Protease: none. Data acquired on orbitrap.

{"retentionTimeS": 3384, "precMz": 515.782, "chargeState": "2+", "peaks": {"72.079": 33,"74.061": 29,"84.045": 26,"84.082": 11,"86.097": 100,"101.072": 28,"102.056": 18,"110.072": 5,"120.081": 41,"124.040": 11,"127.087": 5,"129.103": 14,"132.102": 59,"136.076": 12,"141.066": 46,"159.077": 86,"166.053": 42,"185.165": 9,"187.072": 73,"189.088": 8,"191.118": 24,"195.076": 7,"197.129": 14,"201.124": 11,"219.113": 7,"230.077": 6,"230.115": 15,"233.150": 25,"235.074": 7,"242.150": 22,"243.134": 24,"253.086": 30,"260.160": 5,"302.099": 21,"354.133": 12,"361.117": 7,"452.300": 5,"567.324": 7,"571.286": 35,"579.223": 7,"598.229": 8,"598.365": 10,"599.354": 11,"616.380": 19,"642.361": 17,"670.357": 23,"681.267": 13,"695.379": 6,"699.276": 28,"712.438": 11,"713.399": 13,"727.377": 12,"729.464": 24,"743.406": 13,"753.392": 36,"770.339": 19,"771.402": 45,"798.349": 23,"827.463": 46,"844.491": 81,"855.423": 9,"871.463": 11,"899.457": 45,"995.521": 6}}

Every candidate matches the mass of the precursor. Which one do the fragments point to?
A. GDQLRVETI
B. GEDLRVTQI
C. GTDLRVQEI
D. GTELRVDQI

B, that is, GEDLRVTQI.

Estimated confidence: 0.99
Interpreted peaks: 132.102 (y1), 260.160 (y2), 616.380 (y5), 729.464 (y6), 844.491 (y7), 187.072 (b2), 302.099 (b3), 571.286 (b5), 670.357 (b6), 771.402 (b7), 899.457 (b8), 242.150 (y2-H2O), 243.134 (y2-NH3), 598.365 (y5-H2O), 599.354 (y5-NH3), 712.438 (y6-NH3), 827.463 (y7-NH3), 753.392 (b7-H2O), 159.077 (a2), 642.361 (a6), 743.406 (a7), 871.463 (a8), 201.124 (int(VT)), 230.115 (int(TQ)), 72.079 (V immonium), 74.061 (T immonium), 84.045 (E-H2O immonium), 86.097 (L/I immonium), 101.072 (Q immonium), 102.056 (E immonium)